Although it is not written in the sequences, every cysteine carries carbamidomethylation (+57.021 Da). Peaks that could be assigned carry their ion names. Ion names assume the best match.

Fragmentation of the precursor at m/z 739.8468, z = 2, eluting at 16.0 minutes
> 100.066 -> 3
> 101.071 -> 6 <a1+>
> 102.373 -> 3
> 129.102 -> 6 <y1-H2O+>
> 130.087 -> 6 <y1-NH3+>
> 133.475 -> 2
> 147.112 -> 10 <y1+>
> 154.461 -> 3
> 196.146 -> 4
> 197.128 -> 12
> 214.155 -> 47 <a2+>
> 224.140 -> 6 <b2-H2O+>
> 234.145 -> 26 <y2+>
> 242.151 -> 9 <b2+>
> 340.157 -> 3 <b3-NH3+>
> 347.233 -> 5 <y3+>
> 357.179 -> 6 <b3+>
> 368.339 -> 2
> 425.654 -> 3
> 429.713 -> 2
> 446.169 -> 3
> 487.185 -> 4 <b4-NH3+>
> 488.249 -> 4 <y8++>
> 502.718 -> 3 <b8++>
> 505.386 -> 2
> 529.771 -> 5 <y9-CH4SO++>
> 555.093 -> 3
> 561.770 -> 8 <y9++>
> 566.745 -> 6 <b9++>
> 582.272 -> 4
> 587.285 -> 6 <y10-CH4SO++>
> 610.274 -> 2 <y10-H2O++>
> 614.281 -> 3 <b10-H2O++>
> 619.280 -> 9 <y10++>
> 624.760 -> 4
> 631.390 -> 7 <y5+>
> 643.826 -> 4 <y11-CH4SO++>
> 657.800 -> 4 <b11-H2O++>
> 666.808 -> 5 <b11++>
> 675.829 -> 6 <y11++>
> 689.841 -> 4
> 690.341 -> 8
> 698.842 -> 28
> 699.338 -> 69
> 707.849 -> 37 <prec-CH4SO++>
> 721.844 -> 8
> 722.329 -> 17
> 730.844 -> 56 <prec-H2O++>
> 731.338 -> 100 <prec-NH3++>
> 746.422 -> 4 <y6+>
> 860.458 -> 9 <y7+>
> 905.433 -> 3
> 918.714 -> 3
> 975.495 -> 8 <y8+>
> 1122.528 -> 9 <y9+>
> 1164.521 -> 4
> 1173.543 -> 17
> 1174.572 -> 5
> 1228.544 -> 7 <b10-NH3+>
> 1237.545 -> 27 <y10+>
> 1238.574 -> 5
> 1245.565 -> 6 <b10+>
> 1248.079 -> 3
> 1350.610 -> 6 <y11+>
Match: QIDM[Oxidation]DNDRQLSK, secure
Calculated mass: 1477.6831 Da; Precursor mass error: -2.7 ppm; Backbone bonds with an ion: 11 of 11; Species: Homo sapiens; Neutral mass: 1477.679 Da

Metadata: Organism of origin: Homo sapiens. The peptides result from digestion with trypsin. Ion dissociation was performed by HCD.